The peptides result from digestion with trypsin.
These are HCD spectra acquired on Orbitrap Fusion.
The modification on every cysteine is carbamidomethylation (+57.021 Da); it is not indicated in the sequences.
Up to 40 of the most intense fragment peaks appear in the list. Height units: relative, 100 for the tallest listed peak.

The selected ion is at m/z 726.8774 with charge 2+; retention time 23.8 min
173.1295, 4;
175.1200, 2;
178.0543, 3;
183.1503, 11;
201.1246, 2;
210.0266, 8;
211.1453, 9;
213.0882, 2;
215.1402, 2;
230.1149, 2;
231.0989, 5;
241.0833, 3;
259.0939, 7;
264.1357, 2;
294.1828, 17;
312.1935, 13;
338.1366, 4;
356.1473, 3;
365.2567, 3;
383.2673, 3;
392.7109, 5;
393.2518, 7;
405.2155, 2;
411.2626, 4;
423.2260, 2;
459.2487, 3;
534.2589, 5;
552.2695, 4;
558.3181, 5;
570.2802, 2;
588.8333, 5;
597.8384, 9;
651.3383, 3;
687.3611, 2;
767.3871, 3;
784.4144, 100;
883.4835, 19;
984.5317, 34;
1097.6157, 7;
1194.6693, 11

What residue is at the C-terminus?
That is arginine (R).

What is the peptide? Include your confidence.
EEPLTVPEVHFR
Confidence in the match: 0.99

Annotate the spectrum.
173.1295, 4 int. TV-28;
175.1200, 2 y(1);
178.0543, 3 ?;
183.1503, 11 int. PL-28;
201.1246, 2 int. TV;
210.0266, 8 ?;
211.1453, 9 int. PL;
213.0882, 2 ?;
215.1402, 2 int. LT;
230.1149, 2 ?;
231.0989, 5 a(2);
241.0833, 3 b(2)-18;
259.0939, 7 b(2);
264.1357, 2 ?;
294.1828, 17 int. PLT-18;
312.1935, 13 int. PLT;
338.1366, 4 b(3)-18;
356.1473, 3 b(3);
365.2567, 3 ?;
383.2673, 3 ?;
392.7109, 5 y(6)^2;
393.2518, 7 ?;
405.2155, 2 ?;
411.2626, 4 int. PLTV;
423.2260, 2 ?;
459.2487, 3 y(3);
534.2589, 5 ?;
552.2695, 4 b(5)-18;
558.3181, 5 y(4);
570.2802, 2 b(5);
588.8333, 5 y(10)-18^2;
597.8384, 9 y(10)^2;
651.3383, 3 b(6)-18;
687.3611, 2 y(5);
767.3871, 3 y(6)-17;
784.4144, 100 y(6);
883.4835, 19 y(7);
984.5317, 34 y(8);
1097.6157, 7 y(9);
1194.6693, 11 y(10)

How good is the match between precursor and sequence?
Computed m/z 726.8777, giving -0.4 ppm error.

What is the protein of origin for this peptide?
Hydrazine synthase subunit gamma (kuste2860, Q1Q0T3, Kuenenia stuttgartiensis), residues 60 to 71 (other genes whose proteins hold it: 1).